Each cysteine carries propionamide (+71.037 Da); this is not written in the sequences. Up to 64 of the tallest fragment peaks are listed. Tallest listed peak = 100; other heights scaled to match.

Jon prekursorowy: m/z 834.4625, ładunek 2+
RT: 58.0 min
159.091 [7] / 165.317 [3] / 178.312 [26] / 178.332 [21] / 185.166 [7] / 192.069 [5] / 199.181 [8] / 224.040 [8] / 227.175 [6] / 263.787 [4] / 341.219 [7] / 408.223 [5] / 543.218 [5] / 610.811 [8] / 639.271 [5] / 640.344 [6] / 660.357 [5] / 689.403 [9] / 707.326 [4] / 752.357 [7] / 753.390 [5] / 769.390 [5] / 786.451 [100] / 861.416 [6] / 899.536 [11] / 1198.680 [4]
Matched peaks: [(408.22, "y3"), (689.40, "y6"), (786.45, "y7"), (899.54, "y8"), (1198.68, "y11"), (227.18, "b2"), (341.22, "b3"), (769.39, "b7"), (752.36, "b7-NH3"), (199.18, "a2"), (640.34, "internal PPLANF")]
Putative IDs:
1) LLNENNALPPLANFK: 99%
Modifications: none | Theoretical neutral mass: 1666.9043 Da | Precursor neutral mass: 1666.910 Da

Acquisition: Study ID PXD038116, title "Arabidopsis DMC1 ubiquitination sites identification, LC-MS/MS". Sample conditions: organism: Arabidopsis thaliana; material: recombinant DMC1 protein purified from Escherichia coli; treatment: in vitro ubiquitination assay. Protease used: trypsin. Instrument: Orbitrap Fusion Lumos.